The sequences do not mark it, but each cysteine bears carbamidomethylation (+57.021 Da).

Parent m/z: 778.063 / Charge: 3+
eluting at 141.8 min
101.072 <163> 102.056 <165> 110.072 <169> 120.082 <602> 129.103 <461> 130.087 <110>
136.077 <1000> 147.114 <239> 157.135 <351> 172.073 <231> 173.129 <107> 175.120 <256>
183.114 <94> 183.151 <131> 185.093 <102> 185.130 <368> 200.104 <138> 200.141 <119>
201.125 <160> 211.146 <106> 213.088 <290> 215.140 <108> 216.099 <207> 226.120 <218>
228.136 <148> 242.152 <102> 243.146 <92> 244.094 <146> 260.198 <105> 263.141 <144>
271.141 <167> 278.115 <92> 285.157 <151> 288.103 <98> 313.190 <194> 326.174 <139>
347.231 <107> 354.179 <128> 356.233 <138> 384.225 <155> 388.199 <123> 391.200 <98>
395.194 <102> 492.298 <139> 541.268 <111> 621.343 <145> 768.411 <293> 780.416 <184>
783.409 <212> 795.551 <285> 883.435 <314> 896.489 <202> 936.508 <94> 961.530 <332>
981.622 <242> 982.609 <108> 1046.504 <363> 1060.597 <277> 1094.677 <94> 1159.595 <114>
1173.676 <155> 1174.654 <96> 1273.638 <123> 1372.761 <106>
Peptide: NKPDISQIYNLYDFEFVAR, 0.99
PTMs: none
Protein match: L-lactate dehydrogenase (cytochrome) (CYB2, Q5AKX8)
Residues: 169-187
Organism: Candida albicans
Observed mass: 2331.167 Da
Ions assigned: imm(Y) = 136.077; imm(F) = 120.082; y8 = 1046.504; y7 = 883.435; y6 = 768.411; y1 = 175.120; b2-NH3 = 226.120; b7 = 783.409; b8 = 896.489; imm(E) = 102.056; imm(Q) = 101.072; y5 = 621.343; internal PDI = 326.174; y4 = 492.298; y10 = 1273.638; y9 = 1159.595; internal PDISQ = 541.268; internal IYN = 391.200; b2 = 243.146

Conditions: The sample was prepared from Candida albicans. Conditions of this sample: material: isolated mitochondria; extract: FASP trypsin digest. Proteins were subjected to digestion with trypsin. Measured on LTQ Orbitrap Elite (HCD).